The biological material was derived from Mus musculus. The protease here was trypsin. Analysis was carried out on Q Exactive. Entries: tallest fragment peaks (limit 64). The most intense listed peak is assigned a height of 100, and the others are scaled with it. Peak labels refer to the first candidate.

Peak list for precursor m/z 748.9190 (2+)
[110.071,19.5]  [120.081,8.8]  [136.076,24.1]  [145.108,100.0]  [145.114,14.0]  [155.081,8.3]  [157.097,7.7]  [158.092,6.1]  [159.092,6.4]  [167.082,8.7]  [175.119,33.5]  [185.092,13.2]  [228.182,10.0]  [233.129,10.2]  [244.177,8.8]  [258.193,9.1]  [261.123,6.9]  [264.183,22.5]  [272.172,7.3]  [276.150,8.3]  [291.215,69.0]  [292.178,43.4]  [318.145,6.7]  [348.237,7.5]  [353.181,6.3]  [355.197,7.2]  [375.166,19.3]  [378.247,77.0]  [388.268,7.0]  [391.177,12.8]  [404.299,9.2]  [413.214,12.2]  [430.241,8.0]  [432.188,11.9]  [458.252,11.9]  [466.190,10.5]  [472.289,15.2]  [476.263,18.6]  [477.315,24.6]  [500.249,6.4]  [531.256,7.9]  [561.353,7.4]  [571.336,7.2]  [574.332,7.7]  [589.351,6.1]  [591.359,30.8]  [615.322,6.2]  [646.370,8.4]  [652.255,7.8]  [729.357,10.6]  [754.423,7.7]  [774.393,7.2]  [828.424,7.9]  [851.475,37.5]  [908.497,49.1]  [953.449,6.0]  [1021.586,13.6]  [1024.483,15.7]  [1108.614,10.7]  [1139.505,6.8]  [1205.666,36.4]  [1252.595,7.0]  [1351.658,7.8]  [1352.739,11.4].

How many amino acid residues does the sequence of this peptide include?
Its length is 11 residues.

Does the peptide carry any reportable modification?
Modified: yes (an iTRAQ 4-plex tag on the N-terminus and an iTRAQ 4-plex tag on K11).

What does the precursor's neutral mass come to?
It comes to 1495.823 Da, via (m/z − 1.00728) × 2.

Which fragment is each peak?
imm F = 120.081; imm Y = 136.076; whole tag = 145.108; internal GP = 155.081; internal PS-CO = 157.097; internal PS-H2O = 167.082; internal PS = 185.092; internal PY-CO = 233.129; internal PY = 261.123; a1 = 264.183; y1 = 291.215; b1 = 292.178; internal GPY = 318.145; internal PSLG = 355.197; internal PYN = 375.166; y2 = 378.247; internal GPYN = 432.188; b3-H2O = 458.252; b3 = 476.263; y3 = 477.315; a4 = 561.353; b4-H2O = 571.336; y4-NH3 = 574.332; b4 = 589.351; y4 = 591.359; b5 = 646.370; y5 = 754.423; y6 = 851.475; y7 = 908.497; y8 = 1021.586; y9 = 1108.614; y10 = 1205.666

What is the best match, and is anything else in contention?
#1 (+144.10)-FPSLGPYNVSK(+144.10) 0.99